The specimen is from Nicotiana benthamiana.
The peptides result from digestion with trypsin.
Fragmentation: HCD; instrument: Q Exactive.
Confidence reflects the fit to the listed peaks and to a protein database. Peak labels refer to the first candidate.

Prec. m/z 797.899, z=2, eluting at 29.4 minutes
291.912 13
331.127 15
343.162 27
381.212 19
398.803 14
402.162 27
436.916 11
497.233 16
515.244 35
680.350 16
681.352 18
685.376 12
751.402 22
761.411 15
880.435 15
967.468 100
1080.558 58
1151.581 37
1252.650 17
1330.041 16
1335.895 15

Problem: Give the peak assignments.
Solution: 381.212 y3 +YAK, 680.350 y6 +GEL, 751.402 y7 +A, 880.435 y8 +E, 967.468 y9 +S, 1080.558 y10 +I, 1151.581 y11 +A, 1252.650 y12 +T, 343.162 b4, 515.244 b6 +TA, 497.233 b6-H2O

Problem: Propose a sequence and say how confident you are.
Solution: IGGDTAISEAGELYAK (0.99)

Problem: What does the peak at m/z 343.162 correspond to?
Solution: For m/z 343.162, the assignment is b4: the first 4 residues (IGGD), charge 1+.

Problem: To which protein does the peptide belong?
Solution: 6-phosphofructo-2-kinase/fructose-2, 6-bisphosphatase-like (LOC104231387, A0A1U7X715, Nicotiana sylvestris), residues 572 to 587; number of other genes with the same peptide: 2.

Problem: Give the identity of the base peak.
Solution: The ion y9 gives the peak at m/z 967.468; it corresponds to the last 9 residues (SEAGELYAK), charge 1+.